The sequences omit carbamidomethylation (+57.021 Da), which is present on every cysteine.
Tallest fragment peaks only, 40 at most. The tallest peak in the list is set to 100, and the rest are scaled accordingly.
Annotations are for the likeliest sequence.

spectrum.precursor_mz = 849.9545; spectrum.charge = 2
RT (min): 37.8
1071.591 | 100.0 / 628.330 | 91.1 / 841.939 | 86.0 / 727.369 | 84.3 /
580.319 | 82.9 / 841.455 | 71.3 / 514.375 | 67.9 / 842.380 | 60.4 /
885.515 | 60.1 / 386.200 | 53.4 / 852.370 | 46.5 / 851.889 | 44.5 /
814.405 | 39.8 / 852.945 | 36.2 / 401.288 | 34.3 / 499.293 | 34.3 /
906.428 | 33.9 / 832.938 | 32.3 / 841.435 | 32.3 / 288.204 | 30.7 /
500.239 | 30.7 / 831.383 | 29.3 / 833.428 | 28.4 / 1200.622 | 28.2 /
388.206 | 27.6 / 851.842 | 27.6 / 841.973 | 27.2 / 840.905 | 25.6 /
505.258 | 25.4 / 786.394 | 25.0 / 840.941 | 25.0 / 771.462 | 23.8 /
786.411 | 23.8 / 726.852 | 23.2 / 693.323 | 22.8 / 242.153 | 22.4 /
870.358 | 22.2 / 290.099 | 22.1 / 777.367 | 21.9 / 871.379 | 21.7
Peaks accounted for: 288.204 is y2, 401.288 is y3, 514.375 is y4, 771.462 is y6, 885.515 is y7, 1071.591 is y9, 1200.622 is y10, 386.200 is b3, 499.293 is b4, 628.330 is b5, 814.405 is b7, 840.941 is precursor-H2O 2+, 841.435 is precursor-NH3 2+, 500.239 is int EQLE
Possible sequences:
- KEQLEGENQELLLR | near certain
Elemental formula: C72H123N21O26 | Calculated mass: 1697.8948 Da | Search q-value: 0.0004 | Neutral mass: 1697.894 Da | Order taken from the database: K1-Q3, G6-E7, Q9-E10, L13-R14

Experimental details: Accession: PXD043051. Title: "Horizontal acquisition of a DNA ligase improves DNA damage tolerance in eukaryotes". Sample organism: Adineta vaga. Sample conditions: material: whole animal soluble protein extract. Enzyme: trypsin. The spectra were recorded on timsTOF Pro.